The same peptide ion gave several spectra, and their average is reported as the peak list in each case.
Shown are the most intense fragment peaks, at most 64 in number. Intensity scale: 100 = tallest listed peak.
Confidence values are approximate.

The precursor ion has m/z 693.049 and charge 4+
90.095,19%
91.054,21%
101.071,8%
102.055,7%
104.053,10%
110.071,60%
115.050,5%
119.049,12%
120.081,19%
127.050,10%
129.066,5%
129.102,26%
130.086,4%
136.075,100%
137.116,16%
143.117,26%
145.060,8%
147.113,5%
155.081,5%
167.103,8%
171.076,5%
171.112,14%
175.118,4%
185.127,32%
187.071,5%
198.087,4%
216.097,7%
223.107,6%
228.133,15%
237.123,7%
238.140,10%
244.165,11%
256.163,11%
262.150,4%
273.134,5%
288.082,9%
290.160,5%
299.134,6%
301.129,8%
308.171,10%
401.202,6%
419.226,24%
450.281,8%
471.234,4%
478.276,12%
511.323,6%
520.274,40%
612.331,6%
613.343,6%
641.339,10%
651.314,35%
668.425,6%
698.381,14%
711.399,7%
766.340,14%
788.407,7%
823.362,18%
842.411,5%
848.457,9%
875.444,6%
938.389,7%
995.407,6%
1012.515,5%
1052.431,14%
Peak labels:
mz,ion
102.055,Imm-E
104.053,Imm-M
110.071,Imm-H
120.081,Imm-F
136.075,Imm-Y
143.117,a2
171.112,b2
175.118,y1
228.133,b3
288.082,int(N[+0.9840]GD)
308.171,int(GLH)
450.281,a5
471.234,int(GLHY)
478.276,b5
613.343,a6
641.339,b6
788.407,b7
875.444,b8
Top candidate: AVGLHYFSK[+0.9840]GN[+0.9840]GEDSYGGN[+0.9840]GDMTYAR (85%)
Chemical formula: C119H169N31O44S; Monoisotopic mass: 2768.1660 Da; Intensity explained: 40%; Cleavages seen: 7 of 25; Order taken from the database: A1-V2, L4-H5, K9-A25

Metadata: Source species: Escherichia coli. Dissociation method: HCD.